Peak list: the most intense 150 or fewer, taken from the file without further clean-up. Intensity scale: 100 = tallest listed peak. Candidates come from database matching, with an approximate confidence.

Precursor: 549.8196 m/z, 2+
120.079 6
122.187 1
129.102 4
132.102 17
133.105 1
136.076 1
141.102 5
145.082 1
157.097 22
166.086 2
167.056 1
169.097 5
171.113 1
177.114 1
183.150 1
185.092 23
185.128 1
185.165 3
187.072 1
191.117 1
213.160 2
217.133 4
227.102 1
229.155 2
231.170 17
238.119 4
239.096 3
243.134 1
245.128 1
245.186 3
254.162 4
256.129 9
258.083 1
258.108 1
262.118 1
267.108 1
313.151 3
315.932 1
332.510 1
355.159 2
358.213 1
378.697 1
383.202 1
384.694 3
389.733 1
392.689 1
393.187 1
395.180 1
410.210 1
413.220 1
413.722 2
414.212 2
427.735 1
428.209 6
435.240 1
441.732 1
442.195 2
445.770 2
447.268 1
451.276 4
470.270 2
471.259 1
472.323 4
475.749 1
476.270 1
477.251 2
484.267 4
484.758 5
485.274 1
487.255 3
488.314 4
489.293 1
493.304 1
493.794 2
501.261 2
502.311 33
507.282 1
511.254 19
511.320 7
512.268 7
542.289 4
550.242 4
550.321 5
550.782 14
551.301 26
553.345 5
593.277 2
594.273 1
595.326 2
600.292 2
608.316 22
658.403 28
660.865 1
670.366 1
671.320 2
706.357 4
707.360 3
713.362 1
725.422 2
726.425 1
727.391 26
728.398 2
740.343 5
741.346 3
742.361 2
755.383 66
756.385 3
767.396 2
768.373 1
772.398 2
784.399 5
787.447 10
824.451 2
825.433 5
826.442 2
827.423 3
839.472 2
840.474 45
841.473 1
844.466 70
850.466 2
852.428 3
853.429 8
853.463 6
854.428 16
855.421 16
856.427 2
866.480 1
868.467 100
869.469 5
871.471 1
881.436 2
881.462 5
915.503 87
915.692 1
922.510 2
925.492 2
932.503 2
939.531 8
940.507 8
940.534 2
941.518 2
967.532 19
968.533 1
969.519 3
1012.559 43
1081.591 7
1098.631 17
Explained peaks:
132.102  y_1
231.170  y_2
254.162  b_2
383.202  b_3
511.254  b_4
608.316  b_5
755.383  b_6
868.467  b_7
967.532  b_8
484.267  b_8++
213.160  y_2-H2O
925.492  y_8-NH3
850.466  b_7-H2O
475.749  b_8-NH3++
727.391  a_6
840.474  a_7
1098.631  precursor
355.159  internal PEQ
358.213  internal PFI
120.079  Imm-F
133.105  y_1 isotope
728.398  a_6 isotope
756.385  b_6 isotope
841.473  a_7 isotope
869.469  b_7 isotope
968.533  b_8 isotope
Assignment: RPEQPFIVL
Confidence: almost certain
Mods: none
Chemical formula: C52H83N13O13
Calculated monoisotopic mass: 1097.6233 Da
Mass error: +1.2 ppm
Matched intensity: 37%
Neutral mass: 1097.625 Da
Likely interfering peptide: SPAGEWRALL (2+), giving b_2 185.092, y_2 245.186, b_3 256.129, b_4 313.151, b_5 442.195, y_4 472.323, y_5 658.403, y_6 787.447, y_7 844.466, y_8 915.503, y_9 1012.559

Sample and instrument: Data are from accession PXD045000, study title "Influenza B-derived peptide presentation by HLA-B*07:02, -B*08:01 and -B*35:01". Sampled organism(s): Homo sapiens. Cryomilled cell lysis, HLA-I immunoaffinity purification with W6/32, acid elution, RP-HPLC fractionation pooled into 9 pools, iRT peptides spiked; DDA LC-MS/MS on Q Exactive Plus. Conditions of this sample: strain: C1R.B*07:02; material: B-lymphoblastoid cells; genotype: transfected with HLA-B*07:02; treatment: uninfected; extract: HLA class I peptides immunopurified with W6/32 antibody; fraction: pool 8. Which protease was used? None; the peptides were measured undigested.